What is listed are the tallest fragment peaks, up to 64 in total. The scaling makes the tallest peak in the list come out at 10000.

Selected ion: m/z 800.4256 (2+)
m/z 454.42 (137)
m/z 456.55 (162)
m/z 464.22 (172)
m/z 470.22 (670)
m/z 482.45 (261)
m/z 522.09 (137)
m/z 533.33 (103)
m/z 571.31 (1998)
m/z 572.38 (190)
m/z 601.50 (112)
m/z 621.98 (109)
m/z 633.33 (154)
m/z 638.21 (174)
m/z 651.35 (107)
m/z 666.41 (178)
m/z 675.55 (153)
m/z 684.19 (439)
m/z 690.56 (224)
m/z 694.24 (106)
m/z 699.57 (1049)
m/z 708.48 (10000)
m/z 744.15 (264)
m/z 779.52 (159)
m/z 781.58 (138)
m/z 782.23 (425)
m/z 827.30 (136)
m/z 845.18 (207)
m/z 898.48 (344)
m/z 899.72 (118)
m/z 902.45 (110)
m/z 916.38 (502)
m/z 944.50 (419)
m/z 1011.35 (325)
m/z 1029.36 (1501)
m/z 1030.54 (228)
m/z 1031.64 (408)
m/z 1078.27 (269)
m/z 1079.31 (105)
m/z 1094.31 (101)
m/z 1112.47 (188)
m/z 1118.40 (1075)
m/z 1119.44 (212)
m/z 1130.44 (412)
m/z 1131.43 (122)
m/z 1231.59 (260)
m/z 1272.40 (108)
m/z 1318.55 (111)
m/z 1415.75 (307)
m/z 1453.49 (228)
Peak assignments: y3 (470.22), b5 (482.45), y4 (571.31), y4 isotope (572.38), y5 (684.19), y12-H2O^2+ (699.57), y12^2+ (708.48), y13^2+ (744.15), b9-H2O (898.48), b9 (916.38), y7 (944.50), b10-H2O (1011.35), b10 (1029.36), b10 isotope (1030.54), y8 (1031.64), y9 (1118.40), y9 isotope (1119.44), b11 (1130.44), b11 isotope (1131.43), y10 (1231.59), y12 (1415.75), b13 (1453.49)
Best candidate: LAPSLSSFLLTC[Carbamidomethyl]YK (99%)
Chemical formula: C74H118N16O21S
Monoisotopic mass: 1598.8378 Da
Bond coverage: 10 of 13
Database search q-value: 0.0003
Observed mass: 1598.837 Da

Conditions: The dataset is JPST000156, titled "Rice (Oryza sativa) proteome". Source organism: Oryza sativa. Sample conditions: material: undifferentiated cultured cells; extract: tryptic digest. Digestion enzyme: trypsin. Run on LTQ Orbitrap. Low-resolution MS/MS; allow 0.5 m/z on fragment masses.